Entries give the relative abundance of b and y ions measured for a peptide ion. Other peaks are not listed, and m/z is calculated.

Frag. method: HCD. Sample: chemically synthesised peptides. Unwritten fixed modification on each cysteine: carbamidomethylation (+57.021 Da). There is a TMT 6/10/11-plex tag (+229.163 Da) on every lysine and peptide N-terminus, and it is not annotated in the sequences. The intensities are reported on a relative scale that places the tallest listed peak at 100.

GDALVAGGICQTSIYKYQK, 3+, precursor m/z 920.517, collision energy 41
287.192 ... 6 b1+
376.276 ... 41 y1+
402.219 ... 85 b2+
473.256 ... 63 b3+
504.334 ... 20 y2+
512.831 ... 4 y4++
586.340 ... 100 b4+
594.363 ... 8 y5++
650.905 ... 5 y6++
667.398 ... 29 y3+
685.408 ... 61 b5+
694.421 ... 4 y7++
744.945 ... 4 y8++
756.445 ... 26 b6+
813.467 ... 15 b7+
870.488 ... 53 b8+
888.990 ... 11 y10++
983.572 ... 17 b9+
1024.656 ... 9 y4+
1038.072 ... 3 y14++
1187.719 ... 9 y5+
1271.661 ... 3 b11+

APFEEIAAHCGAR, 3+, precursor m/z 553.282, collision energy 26
175.119 ... 6 y1+
300.637 ... 28 y5++
301.207 ... 10 b1+
303.178 ... 9 y3+
336.156 ... 18 y6++
371.674 ... 25 y7++
398.260 ... 3 b2+
428.216 ... 21 y8++
463.208 ... 30 y4+
492.738 ... 6 y9++
545.328 ... 21 b3+
598.319 ... 9 b9++
600.267 ... 48 y5+
671.304 ... 51 y6+
674.371 ... 33 b4+
678.334 ... 3 b10++
679.320 ... 7 y12++
742.341 ... 67 y7+
803.414 ... 100 b5+
855.425 ... 10 y8+
916.498 ... 15 b6+
984.468 ... 4 y9+
987.535 ... 10 b7+
1058.572 ... 13 b8+

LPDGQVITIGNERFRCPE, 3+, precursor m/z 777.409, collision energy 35
148.060 ... 2 y1+
245.113 ... 20 y2+
343.254 ... 100 b1+
405.144 ... 6 y3+
432.711 ... 11 y6++
440.307 ... 2 b2+
497.232 ... 11 y7++
554.254 ... 1 y8++
555.334 ... 31 b3+
561.245 ... 5 y4+
582.764 ... 3 y9++
612.355 ... 8 b4+
639.306 ... 2 y10++
689.830 ... 3 y11++
708.313 ... 7 y5+
740.414 ... 47 b5+
746.372 ... 4 y12++
795.906 ... 3 y13++
811.957 ... 1 b13++
839.482 ... 30 b6+
864.414 ... 3 y6+
885.491 ... 2 b14++
888.446 ... 37 y15++
945.960 ... 3 y16++
952.567 ... 4 b7+
994.486 ... 38 y17++
1053.614 ... 3 b8+

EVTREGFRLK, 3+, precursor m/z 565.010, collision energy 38
323.234 ... 1 y3++
358.219 ... 2 b4++
359.213 ... 3 b1+
376.276 ... 12 y1+
396.768 ... 1 y4++
422.740 ... 1 b5++
425.279 ... 12 y5++
458.281 ... 2 b2+
489.360 ... 6 y2+
489.800 ... 1 y6++
524.785 ... 1 b7++
559.329 ... 100 b3+
567.851 ... 1 y7++
602.835 ... 3 b8++
618.375 ... 1 y8++
667.909 ... 4 y9++
715.430 ... 1 b4+
844.473 ... 2 b5+
849.551 ... 1 y5+
978.593 ... 1 y6+

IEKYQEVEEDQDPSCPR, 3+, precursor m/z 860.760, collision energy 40
175.119 ... 4 y1+
272.172 ... 8 y2+
343.254 ... 6 b1+
415.281 ... 4 b3++
432.202 ... 2 y3+
472.297 ... 7 b2+
496.813 ... 4 b4++
519.234 ... 2 y4+
560.842 ... 11 b5++
616.287 ... 100 y5+
625.363 ... 20 b6++
674.897 ... 6 b7++
731.314 ... 1 y6+
739.419 ... 7 b8++
803.940 ... 3 b9++
829.555 ... 2 b3+
859.373 ... 7 y7+
861.454 ... 9 b10++
925.483 ... 1 b11++
974.400 ... 3 y8+
982.996 ... 7 b12++
992.618 ... 1 b4+
1103.442 ... 2 y9+
1120.677 ... 1 b5+
1232.485 ... 3 y10+
1249.719 ... 2 b6+
1331.553 ... 2 y11+
1460.596 ... 1 y12+

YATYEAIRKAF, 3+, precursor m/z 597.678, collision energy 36
375.745 ... 5 y4++
393.234 ... 50 b1+
432.287 ... 6 y5++
464.271 ... 24 b2+
467.805 ... 81 y6++
532.327 ... 9 y7++
565.318 ... 51 b3+
613.858 ... 11 y8++
664.382 ... 21 y9++
699.901 ... 100 y10++
728.382 ... 28 b4+
750.482 ... 11 y4+
857.424 ... 31 b5+
863.566 ... 6 y5+
928.461 ... 24 b6+
934.604 ... 10 y6+
1041.545 ... 7 b7+
1063.646 ... 4 y7+
1226.709 ... 6 y8+

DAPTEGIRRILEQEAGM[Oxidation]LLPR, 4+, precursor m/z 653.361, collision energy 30
272.172 ... 14 y2+
527.637 ... 29 b12+++
613.346 ... 29 b9++
623.356 ... 100 y16+++
656.023 ... 14 b16+++
742.730 ... 14 b18+++
743.377 ... 43 b5+
773.434 ... 14 y7+
780.425 ... 14 b19+++

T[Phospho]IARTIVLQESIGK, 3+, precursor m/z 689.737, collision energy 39
273.694 ... 2 y3++
376.207 ... 11 b4++
376.276 ... 32 y1+
411.184 ... 14 b1+
426.731 ... 9 b5++
433.297 ... 100 y2+
483.273 ... 10 b6++
532.807 ... 29 b7++
546.381 ... 36 y3+
589.349 ... 14 b8++
633.413 ... 62 y4+
653.378 ... 19 b9++
717.900 ... 17 b10++
736.954 ... 6 y11++
762.456 ... 43 y5+
772.472 ... 13 y12++
829.014 ... 29 y13++
890.514 ... 24 y6+
1003.599 ... 15 y7+
1102.667 ... 4 y8+

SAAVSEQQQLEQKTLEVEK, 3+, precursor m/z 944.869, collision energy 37
317.202 ... 45 b1+
376.276 ... 73 y1+
388.239 ... 54 b2+
459.276 ... 100 b3+
505.318 ... 42 y2+
558.345 ... 84 b4+
604.387 ... 46 y3+
645.377 ... 34 b5+
652.913 ... 14 y7++
716.942 ... 32 y8++
733.429 ... 33 y4+
774.419 ... 39 b6+
781.464 ... 18 y9++
838.006 ... 17 y10++
846.513 ... 27 y5+
902.035 ... 11 y11++
902.478 ... 34 b7+
943.523 ... 26 b13++
947.561 ... 39 y6+
966.064 ... 8 y12++
994.047 ... 13 b14++
1030.094 ... 9 y13++
1030.537 ... 24 b8+
1050.589 ... 8 b15++
1094.615 ... 4 y14++
1115.110 ... 22 b16++
1138.131 ... 14 y15++
1158.595 ... 16 b9+
1164.644 ... 7 b17++
1187.665 ... 8 y16++
1223.184 ... 5 y17++
1229.166 ... 7 b18++
1271.679 ... 7 b10+
1304.819 ... 8 y7+
1400.722 ... 7 b11+
1432.878 ... 4 y8+
1528.781 ... 4 b12+
1561.920 ... 4 y9+

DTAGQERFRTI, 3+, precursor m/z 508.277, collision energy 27
233.150 ... 33 y2+
345.197 ... 100 b1+
346.714 ... 100 y5++
446.245 ... 67 b2+
517.282 ... 67 b3+
536.319 ... 33 y4+
574.303 ... 33 b4+
589.817 ... 67 y10++

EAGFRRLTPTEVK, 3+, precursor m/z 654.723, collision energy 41
359.213 ... 61 b1+
376.276 ... 100 y1+
395.724 ... 8 b5++
401.747 ... 9 y5++
430.250 ... 22 b2+
452.271 ... 6 y6++
473.775 ... 13 b6++
475.344 ... 62 y2+
487.271 ... 23 b3+
586.864 ... 24 y8++
604.387 ... 25 y3+
705.434 ... 19 y4+
744.412 ... 28 b11++
766.959 ... 4 y11++
790.441 ... 11 b5+
802.487 ... 70 y5+
903.535 ... 89 y6+
1016.619 ... 9 y7+